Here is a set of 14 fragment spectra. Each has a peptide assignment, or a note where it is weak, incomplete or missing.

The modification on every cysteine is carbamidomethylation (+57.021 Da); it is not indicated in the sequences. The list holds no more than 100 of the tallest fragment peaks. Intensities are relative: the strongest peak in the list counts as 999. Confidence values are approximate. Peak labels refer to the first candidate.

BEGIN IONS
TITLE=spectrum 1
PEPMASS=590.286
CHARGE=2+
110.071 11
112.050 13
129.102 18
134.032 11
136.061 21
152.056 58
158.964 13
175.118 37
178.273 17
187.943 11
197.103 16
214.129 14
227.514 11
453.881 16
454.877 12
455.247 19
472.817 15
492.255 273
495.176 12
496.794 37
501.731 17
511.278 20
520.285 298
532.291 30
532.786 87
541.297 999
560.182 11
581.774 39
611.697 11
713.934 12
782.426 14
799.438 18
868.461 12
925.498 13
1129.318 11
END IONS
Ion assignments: -
Best candidate: none found

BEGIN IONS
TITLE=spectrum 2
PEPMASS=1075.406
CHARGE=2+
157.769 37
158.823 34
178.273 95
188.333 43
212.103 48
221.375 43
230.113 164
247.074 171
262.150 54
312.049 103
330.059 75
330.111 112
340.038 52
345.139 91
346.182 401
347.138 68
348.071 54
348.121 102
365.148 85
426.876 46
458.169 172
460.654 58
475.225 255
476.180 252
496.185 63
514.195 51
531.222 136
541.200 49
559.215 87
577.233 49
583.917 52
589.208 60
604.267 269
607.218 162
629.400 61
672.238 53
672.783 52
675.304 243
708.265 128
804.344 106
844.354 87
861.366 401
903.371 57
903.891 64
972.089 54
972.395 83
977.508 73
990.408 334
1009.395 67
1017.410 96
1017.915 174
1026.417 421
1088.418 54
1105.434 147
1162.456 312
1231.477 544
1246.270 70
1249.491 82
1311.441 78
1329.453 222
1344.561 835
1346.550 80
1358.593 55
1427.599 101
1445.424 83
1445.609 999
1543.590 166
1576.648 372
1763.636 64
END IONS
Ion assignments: {"212.10": "internal-TQ-H2O", "230.11": "internal-TQ", "247.07": "b2", "330.11": "b3-H2O", "345.14": "internal-DTQ", "346.18": "y4", "348.12": "b3", "458.17": "b4-H2O", "475.23": "y5", "476.18": "b4", "589.21": "b5-H2O", "604.27": "y6", "607.22": "b5", "672.78": "y14-H3PO4++", "675.30": "y7", "708.27": "b6", "804.34": "y8", "861.37": "y9", "972.40": "y10-H2O", "990.41": "y10", "1026.42": "p-H3PO4++", "1088.42": "y11-NH3", "1105.43": "y11", "1162.46": "y12", "1231.48": "y13-H3PO4", "1311.44": "y13-H2O", "1329.45": "y13", "1344.56": "y14-H3PO4", "1445.61": "y15-H3PO4", "1543.59": "y15", "1576.65": "y16-H3PO4"}
Best candidate: MDTQMTLS(+79.97)GDEGEAEEGGGR (confidence 0.99)
Modifications: phosphorylation on S8; Explained intensity: 75%; Bonds covered: 15 of 19; Order taken from the database: M1-D2, G17-R20

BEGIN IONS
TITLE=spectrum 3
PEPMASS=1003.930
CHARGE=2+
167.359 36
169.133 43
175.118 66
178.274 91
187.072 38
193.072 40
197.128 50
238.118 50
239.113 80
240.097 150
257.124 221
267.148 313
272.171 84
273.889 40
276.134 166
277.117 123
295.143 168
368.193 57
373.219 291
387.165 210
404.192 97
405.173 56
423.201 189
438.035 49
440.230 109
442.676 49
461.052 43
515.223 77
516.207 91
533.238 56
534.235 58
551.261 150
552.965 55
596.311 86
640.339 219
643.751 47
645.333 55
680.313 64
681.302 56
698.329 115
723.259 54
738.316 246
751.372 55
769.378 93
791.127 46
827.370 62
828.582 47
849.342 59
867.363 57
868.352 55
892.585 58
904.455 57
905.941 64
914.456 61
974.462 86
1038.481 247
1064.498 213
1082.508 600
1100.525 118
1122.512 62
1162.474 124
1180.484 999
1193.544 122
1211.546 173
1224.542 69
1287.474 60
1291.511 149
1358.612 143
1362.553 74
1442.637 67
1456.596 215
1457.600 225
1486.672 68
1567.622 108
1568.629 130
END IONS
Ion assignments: {"175.12": "y1", "257.12": "internal-QQ", "267.15": "a2", "276.13": "internal-FQ", "277.12": "internal-FE", "295.14": "b2", "373.22": "y3", "387.17": "internal-QFE-H2O", "404.19": "internal-FQQ", "405.17": "internal-QFE", "423.20": "b3", "533.24": "internal-QQFE", "534.24": "b4-NH3", "551.26": "b4", "640.34": "y6-H3PO4", "680.31": "b5-H2O", "681.30": "b5-NH3", "698.33": "b5", "738.32": "y6", "769.38": "y7-H3PO4", "827.37": "b6", "849.34": "y7-H2O", "867.36": "y7", "868.35": "y7 iso1", "1082.51": "y10-H3PO4", "1162.47": "y10-H2O", "1180.48": "y10", "1211.55": "y11-H3PO4", "1291.51": "y11-H2O", "1358.61": "y12-H3PO4", "1456.60": "y12", "1457.60": "y12 iso1", "1486.67": "y13-H3PO4", "1567.62": "y13-NH3", "1568.63": "y13-NH3 iso1"}
Best candidate: FFQQFEPSEEPTS(+79.97)PTR (confidence 0.95); FFQQFEPSEEPT(+79.97)SPTR (confidence 0.05)
Modifications: phosphorylation on S13; Explained intensity: 67%; Bonds covered: 9 of 15; Order taken from the database: P7-E9, P11-S13, P14-T15

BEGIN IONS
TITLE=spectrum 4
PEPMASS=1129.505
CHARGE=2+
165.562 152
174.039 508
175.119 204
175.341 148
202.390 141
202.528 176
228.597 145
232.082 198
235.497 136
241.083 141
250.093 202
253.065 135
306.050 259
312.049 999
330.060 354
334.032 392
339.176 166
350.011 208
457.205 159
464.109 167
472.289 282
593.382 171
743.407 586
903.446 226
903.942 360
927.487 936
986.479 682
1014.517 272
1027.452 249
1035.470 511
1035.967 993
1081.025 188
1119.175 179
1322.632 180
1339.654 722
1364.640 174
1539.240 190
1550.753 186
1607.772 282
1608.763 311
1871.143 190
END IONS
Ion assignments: -
Best candidate: no peptide assigned

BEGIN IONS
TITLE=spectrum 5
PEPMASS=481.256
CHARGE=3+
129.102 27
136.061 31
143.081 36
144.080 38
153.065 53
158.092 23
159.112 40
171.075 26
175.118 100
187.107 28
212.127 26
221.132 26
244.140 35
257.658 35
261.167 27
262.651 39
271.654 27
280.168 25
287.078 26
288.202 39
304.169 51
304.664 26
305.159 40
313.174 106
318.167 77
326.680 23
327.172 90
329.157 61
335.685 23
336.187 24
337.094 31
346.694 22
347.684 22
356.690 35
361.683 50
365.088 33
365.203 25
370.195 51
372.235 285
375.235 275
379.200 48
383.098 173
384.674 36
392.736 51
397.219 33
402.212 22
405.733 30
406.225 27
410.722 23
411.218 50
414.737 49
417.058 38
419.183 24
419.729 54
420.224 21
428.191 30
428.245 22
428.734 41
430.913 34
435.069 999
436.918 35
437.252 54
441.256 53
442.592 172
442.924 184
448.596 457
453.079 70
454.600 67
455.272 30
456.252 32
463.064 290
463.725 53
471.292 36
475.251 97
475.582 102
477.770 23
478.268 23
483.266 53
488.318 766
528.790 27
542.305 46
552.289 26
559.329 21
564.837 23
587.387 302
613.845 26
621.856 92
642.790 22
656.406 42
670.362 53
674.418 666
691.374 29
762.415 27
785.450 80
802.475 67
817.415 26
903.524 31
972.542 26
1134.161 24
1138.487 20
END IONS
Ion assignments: {"158.09": "y1-NH3", "159.11": "internal-SV-CO", "175.12": "y1", "187.11": "internal-SV", "221.13": "b4-H3PO4++", "244.14": "b2", "271.65": "b5-H3PO4++", "288.20": "y2", "335.69": "b6-H3PO4++", "372.24": "b3", "375.24": "y3", "379.20": "b7-H3PO4++", "384.67": "b6++", "392.74": "y7-H2O++", "419.18": "b7-H2O++", "428.19": "b7++", "428.25": "internal-QSVL", "428.73": "b8-H3PO4++", "441.26": "b4-H3PO4", "448.60": "p-H3PO4+++", "471.29": "y4-NH3", "475.25": "p-H2O+++", "475.58": "p-NH3+++", "488.32": "y4", "528.79": "b10-H3PO4++", "542.31": "b5-H3PO4", "587.39": "y5", "656.41": "y6-H2O", "670.36": "b6-H3PO4", "674.42": "y6", "785.45": "y7-NH3", "802.48": "y7", "903.52": "y8", "972.54": "y9-H3PO4"}
Best candidate: RSKS(+79.97)TQSVLSLR (confidence 0.98)
Modifications: phosphorylation on S4; Explained intensity: 49%; Bonds covered: 10 of 11; Order taken from the database: R1-S2

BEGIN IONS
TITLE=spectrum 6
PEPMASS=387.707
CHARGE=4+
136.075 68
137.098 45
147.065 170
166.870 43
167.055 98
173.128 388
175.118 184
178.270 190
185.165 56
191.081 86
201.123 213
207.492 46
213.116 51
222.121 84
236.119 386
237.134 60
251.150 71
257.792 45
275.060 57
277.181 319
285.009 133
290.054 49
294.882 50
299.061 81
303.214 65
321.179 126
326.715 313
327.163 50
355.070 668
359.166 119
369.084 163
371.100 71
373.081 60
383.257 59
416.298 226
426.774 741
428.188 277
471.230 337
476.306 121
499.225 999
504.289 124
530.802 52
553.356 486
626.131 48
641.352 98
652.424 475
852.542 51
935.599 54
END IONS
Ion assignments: {"173.13": "internal-SI-CO", "175.12": "y1", "201.12": "internal-SI", "237.13": "internal-VH", "251.15": "internal-HL", "277.18": "y4++", "303.21": "y2", "326.72": "y5++", "359.17": "b3", "383.26": "y6++", "416.30": "y3", "426.77": "y7++", "428.19": "b4-H3PO4", "476.31": "y8++", "499.23": "b5-H3PO4", "553.36": "y4", "652.42": "y5", "852.54": "y7"}
Best candidate: RSDS(+79.97)AVSIVHLKR (confidence 0.85); RS(+79.97)DSAVSIVHLKR (confidence 0.15)
Modifications: phosphorylation on S4; Explained intensity: 59%; Bonds covered: 9 of 12; Order taken from the database: R1-D3, S4-A5

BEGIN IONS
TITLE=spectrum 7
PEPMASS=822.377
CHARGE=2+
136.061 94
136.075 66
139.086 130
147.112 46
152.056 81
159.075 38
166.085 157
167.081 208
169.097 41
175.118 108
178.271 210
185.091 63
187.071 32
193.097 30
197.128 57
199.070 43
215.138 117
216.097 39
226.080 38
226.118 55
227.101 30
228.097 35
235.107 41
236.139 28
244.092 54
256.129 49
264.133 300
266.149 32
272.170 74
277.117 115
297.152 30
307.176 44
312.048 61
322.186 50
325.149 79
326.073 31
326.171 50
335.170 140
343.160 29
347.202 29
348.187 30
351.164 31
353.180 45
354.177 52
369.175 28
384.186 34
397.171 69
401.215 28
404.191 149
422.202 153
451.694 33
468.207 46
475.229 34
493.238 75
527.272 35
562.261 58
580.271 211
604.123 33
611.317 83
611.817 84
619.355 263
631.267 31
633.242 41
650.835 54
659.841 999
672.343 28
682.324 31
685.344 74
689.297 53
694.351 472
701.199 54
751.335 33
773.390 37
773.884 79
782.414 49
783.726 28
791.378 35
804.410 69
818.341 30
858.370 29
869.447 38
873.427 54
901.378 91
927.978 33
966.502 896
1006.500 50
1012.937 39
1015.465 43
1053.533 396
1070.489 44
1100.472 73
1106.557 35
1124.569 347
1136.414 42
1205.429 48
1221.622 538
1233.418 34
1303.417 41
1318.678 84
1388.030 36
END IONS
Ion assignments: {"136.08": "imm(Y)", "159.08": "b2", "167.08": "internal-SP-H2O", "169.10": "internal-PA", "175.12": "y1", "185.09": "internal-SP", "228.10": "b3-H3PO4", "256.13": "internal-PAS", "266.15": "internal-PPA", "322.19": "y2", "325.15": "b4-H3PO4", "326.07": "b3", "343.16": "internal-ASPS", "348.19": "internal-SIF", "353.18": "internal-PPAS", "422.20": "b5-H3PO4", "493.24": "b6-H3PO4", "527.27": "y9++", "580.27": "b7-H3PO4", "611.32": "y11++", "611.82": "y11++ iso1", "619.36": "y5", "650.84": "y12-H2O++", "659.84": "y12++", "694.35": "y13-H3PO4++", "773.39": "p-H3PO4++", "782.41": "y6", "869.45": "y7", "966.50": "y8", "1053.53": "y9", "1106.56": "y10-H2O", "1124.57": "y10", "1221.62": "y11", "1318.68": "y12"}
Best candidate: SAS(+79.97)PPASPSYPSIFR (confidence 0.95)
Modifications: phosphorylation on S3; Explained intensity: 59%; Bonds covered: 11 of 14; Order taken from the database: S1-A2, P11-I13

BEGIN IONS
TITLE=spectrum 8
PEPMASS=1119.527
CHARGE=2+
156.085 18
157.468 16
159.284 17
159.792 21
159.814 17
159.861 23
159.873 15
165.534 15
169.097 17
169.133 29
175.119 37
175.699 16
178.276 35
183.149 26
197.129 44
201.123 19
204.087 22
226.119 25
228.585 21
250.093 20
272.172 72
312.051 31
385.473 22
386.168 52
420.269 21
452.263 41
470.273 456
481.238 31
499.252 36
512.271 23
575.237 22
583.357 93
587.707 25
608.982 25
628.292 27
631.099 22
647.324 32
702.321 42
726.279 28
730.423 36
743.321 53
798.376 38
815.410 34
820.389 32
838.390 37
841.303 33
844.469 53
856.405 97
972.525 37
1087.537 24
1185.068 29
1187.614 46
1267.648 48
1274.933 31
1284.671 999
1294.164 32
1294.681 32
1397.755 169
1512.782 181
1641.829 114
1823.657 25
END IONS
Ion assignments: {"175.12": "y1", "272.17": "y2", "386.17": "b4-H3PO4", "452.26": "y4-H2O", "470.27": "y4", "499.25": "b5-H3PO4", "583.36": "y5", "628.29": "b6-H3PO4", "702.32": "internal-PSQQNF", "726.28": "b6", "730.42": "y6", "743.32": "b7-H3PO4", "841.30": "b7", "844.47": "y7", "856.41": "b8-H3PO4", "972.53": "y8", "1187.61": "y10", "1267.65": "y11-NH3", "1284.67": "y11", "1397.76": "y12", "1512.78": "y13", "1641.83": "y14"}
Best candidate: TSQS(+79.97)LEDLPSQQNFIPTPR (confidence 0.50); TS(+79.97)QSLEDLPSQQNFIPTPR (confidence 0.30); T(+79.97)SQSLEDLPSQQNFIPTPR (confidence 0.20)

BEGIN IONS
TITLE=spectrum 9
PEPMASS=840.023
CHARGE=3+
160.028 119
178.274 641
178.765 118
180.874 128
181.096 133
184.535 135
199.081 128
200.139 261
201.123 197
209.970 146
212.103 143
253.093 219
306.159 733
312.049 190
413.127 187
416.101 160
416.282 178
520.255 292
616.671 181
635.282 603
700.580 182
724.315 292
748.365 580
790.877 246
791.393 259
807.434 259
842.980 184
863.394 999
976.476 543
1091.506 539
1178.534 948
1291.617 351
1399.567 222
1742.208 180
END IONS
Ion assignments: -
Best candidate: no reliable match

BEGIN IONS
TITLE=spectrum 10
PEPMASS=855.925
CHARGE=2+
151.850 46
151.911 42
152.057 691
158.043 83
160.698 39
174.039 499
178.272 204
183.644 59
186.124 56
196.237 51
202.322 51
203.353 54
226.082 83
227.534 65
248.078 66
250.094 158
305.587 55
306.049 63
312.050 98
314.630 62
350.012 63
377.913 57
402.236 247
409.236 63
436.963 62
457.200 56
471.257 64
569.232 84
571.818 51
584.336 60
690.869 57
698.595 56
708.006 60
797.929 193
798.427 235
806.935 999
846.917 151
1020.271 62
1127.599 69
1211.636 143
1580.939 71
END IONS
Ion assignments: -
Best candidate: unassigned

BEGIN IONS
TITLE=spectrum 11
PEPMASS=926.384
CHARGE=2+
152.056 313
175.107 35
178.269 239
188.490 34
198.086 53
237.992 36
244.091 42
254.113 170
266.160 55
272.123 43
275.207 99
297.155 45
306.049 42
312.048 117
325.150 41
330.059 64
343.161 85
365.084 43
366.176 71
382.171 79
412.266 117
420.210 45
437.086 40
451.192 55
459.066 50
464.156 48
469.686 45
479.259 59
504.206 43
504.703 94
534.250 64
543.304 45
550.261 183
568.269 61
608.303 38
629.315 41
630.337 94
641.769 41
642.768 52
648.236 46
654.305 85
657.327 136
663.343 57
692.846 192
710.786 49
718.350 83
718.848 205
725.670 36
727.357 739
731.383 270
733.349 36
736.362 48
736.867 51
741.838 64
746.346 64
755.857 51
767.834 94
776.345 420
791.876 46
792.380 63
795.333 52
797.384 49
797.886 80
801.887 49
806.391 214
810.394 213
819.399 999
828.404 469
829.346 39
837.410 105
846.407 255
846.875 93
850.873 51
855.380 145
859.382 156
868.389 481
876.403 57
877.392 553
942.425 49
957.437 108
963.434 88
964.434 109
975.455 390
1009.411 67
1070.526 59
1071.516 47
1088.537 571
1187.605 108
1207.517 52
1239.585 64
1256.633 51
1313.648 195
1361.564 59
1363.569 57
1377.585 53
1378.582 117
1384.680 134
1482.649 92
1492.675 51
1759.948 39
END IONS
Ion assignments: {"272.12": "b3-H3PO4", "275.21": "y2", "343.16": "b4-H3PO4", "412.27": "y3", "543.30": "y4", "630.34": "y5", "657.33": "y12-H3PO4++", "692.85": "y13-H3PO4++", "731.38": "y6", "736.36": "y14-H3PO4++", "736.87": "y14-H3PO4++ iso1", "741.84": "y13++", "776.35": "y14-H2O++", "828.40": "y7-H2O", "846.41": "y7", "877.39": "p-H3PO4++", "957.44": "y8-H2O", "975.46": "y8", "1070.53": "y9-H2O", "1071.52": "y9-NH3", "1088.54": "y9", "1187.61": "y10", "1256.63": "y11-H3PO4", "1313.65": "y12-H3PO4", "1384.68": "y13-H3PO4", "1482.65": "y13"}
Best candidate: T(+79.97)TSAGS(+79.97)VLEDTSMHKK (confidence 0.55); TTS(+79.97)AGS(+79.97)VLEDTSMHKK (confidence 0.35); TT(+79.97)SAGS(+79.97)VLEDTSMHKK (confidence 0.05)

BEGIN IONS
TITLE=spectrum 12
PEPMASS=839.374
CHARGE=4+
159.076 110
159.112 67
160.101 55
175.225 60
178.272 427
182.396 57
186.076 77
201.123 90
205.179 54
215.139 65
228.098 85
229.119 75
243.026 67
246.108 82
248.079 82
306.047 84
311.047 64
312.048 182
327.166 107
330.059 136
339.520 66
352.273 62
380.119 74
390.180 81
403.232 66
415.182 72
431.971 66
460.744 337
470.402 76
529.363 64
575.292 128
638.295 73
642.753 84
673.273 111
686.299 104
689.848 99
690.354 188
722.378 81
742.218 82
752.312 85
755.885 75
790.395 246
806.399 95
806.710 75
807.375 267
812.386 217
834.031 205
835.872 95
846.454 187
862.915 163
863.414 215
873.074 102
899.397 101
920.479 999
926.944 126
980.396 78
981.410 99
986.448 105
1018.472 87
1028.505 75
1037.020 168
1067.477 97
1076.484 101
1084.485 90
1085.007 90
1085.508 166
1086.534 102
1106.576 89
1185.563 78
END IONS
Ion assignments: -
Best candidate: unknown

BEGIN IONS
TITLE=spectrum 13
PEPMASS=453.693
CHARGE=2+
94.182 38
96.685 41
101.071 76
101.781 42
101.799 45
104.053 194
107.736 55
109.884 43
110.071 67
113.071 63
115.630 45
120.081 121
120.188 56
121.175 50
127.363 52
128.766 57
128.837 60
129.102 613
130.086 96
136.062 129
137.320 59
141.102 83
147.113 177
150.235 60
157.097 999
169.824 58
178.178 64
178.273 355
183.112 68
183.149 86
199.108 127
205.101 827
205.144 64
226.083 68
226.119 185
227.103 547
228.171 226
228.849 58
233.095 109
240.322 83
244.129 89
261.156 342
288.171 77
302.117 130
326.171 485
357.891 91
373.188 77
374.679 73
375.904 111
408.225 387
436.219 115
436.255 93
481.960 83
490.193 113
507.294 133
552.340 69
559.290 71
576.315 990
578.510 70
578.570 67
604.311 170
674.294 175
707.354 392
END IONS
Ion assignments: {"104.05": "imm(M)", "120.08": "imm(F)", "129.10": "y1-H2O", "130.09": "y1-NH3", "147.11": "y1", "205.10": "a2", "233.10": "b2", "244.13": "y2-NH3", "261.16": "y2", "302.12": "b3-H3PO4", "408.23": "y3", "507.29": "y4", "576.32": "y5-H3PO4", "674.29": "y5", "707.35": "y6-H3PO4"}
Best candidate: TMS(+79.97)VFNK (confidence 0.99)
Modifications: phosphorylation on S3; Explained intensity: 45%; Bonds covered: 5 of 6; Order taken from the database: T1-M2

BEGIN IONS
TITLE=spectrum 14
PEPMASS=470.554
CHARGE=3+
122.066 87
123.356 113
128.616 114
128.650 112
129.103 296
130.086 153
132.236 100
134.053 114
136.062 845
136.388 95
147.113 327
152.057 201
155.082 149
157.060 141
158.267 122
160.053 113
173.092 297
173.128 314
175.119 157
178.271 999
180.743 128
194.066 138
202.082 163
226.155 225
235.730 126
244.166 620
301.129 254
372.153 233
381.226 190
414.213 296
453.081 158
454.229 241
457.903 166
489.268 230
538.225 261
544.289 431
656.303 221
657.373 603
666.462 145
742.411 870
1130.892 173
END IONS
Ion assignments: {"129.10": "y1-H2O", "130.09": "y1-NH3", "147.11": "y1", "202.08": "b2", "226.16": "y2-H2O", "244.17": "y2", "372.15": "b4-H3PO4", "381.23": "y3", "414.21": "internal-LYH", "544.29": "y4", "657.37": "y5"}
Best candidate: SNTS(+79.97)PSVLYHPK (confidence 0.80); SNT(+79.97)SPSVLYHPK (confidence 0.15)

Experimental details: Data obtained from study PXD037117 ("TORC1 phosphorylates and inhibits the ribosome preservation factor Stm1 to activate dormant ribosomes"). Organisms in this study: Saccharomyces cerevisiae and Homo sapiens. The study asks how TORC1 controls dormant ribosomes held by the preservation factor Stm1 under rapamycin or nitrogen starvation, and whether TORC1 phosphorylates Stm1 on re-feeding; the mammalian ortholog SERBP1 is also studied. Acquired on Orbitrap Fusion Lumos.